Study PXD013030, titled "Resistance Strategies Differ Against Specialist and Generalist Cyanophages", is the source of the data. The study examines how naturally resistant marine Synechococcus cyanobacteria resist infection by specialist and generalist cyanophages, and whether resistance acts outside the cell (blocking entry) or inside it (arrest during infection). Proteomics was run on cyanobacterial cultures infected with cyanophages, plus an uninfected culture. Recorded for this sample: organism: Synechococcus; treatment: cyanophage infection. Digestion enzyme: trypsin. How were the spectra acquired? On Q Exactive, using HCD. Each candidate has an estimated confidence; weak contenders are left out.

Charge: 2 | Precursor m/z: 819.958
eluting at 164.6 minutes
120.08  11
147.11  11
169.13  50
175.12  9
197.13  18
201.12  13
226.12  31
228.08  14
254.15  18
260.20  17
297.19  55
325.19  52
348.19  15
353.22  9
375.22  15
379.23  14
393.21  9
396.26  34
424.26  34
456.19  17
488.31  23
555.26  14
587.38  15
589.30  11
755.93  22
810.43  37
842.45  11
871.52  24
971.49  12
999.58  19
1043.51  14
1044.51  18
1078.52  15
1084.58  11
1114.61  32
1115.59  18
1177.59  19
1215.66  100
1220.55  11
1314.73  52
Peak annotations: no ion series assigned
Proposed peptides: no peptide assigned